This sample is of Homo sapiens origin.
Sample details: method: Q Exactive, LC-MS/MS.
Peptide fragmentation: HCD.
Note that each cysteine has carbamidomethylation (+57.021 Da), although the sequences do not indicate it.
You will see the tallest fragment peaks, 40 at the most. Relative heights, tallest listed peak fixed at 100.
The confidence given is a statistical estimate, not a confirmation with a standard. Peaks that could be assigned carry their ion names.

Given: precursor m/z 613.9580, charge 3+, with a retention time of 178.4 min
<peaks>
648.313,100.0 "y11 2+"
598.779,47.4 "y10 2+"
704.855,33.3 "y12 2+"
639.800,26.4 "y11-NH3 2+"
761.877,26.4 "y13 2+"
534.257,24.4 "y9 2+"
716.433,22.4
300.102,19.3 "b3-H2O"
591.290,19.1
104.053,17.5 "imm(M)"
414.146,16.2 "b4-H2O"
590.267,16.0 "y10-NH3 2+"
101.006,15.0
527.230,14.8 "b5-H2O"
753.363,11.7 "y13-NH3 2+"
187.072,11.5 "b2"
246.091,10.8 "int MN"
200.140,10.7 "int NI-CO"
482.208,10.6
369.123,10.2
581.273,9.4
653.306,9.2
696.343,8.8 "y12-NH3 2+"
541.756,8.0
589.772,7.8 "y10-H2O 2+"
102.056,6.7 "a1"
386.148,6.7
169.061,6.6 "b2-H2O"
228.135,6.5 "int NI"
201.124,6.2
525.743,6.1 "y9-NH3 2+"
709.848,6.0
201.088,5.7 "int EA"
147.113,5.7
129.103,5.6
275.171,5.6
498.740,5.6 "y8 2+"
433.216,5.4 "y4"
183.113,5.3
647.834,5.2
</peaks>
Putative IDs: {"EGMNIVEAMERFGSRN": "confident, 99%"}
Chemical formula: C75H122N24O26S2 | Calculated monoisotopic mass: 1838.8404 Da | Explained intensity: 75% | From protein: Peptidyl-prolyl cis-trans isomerase A (PPIA, P62937) | Position in protein: 134-149 | Species: Homo sapiens | Measured neutral mass: 1838.852 Da